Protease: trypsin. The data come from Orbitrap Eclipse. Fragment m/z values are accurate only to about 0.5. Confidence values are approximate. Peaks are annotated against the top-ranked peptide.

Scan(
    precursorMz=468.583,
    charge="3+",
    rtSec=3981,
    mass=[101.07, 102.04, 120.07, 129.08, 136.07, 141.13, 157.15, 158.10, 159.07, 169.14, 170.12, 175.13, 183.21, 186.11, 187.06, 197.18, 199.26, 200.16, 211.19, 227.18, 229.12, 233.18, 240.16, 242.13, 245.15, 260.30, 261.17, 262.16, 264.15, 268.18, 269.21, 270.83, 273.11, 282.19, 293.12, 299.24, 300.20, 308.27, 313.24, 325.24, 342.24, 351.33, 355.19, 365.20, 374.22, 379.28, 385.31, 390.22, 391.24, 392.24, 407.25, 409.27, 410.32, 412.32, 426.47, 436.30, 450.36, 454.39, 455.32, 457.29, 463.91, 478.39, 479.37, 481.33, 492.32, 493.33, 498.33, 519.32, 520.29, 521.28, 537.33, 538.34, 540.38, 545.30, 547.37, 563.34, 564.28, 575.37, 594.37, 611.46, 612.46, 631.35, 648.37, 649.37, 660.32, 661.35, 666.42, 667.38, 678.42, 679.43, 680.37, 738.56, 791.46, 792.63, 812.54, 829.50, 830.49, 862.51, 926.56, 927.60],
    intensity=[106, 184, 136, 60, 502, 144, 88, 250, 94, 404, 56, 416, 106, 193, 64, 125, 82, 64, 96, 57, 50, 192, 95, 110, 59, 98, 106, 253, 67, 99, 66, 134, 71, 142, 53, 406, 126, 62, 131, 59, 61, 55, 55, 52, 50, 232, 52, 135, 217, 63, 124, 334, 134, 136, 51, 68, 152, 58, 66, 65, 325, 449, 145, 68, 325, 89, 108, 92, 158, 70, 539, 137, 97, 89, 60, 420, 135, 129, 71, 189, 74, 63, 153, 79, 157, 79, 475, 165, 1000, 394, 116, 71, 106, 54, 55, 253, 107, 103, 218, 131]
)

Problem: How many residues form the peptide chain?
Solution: The peptide has 12 residues.

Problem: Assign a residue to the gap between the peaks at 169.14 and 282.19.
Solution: The two peaks differ by 113.05; this matches leucine or isoleucine (L/I), residue mass 113.08.

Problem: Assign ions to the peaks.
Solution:
y1 +R: 175.13
y2 +S: 262.16
y3 +F: 409.27
y4 +Q: 537.33
y5 +E: 666.42
y6 +Y: 829.50
y7 +P: 926.56
y7^2: 463.91
b2 +AP: 169.14
b3 +I: 282.19
b4 +P: 379.28
b5 +V: 478.39
b6 +P: 575.37
b7 +Y: 738.56
b9^2 +EQ: 498.33
y1-H2O: 157.15
y1-NH3: 158.10
y2-NH3: 245.15
y3-H2O: 391.24
y4-H2O: 519.32
y4-NH3: 520.29
y5-H2O: 648.37
a2: 141.13
a4: 351.33
a5: 450.36
F immonium: 120.07
Y immonium: 136.07
b5 M+1: 479.37
y4-NH3 M+1: 521.28
y4 M+1: 538.34
y5 M+1: 667.38
y6 M+1: 830.49
y7 M+1: 927.60

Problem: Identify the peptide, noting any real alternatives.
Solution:
  APIPVPYEQFSR (0.99)

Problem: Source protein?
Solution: Eukaryotic porin, putative (TGME49_218280, A0A125YIH2), residues 155 to 166.

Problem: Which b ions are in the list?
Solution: b2, b3, b4, b5, b6, b7 and b9.

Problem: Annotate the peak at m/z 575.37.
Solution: Ion b6 is the peak at m/z 575.37: the first 6 residues (APIPVP), charge 1+.

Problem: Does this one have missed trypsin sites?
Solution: No.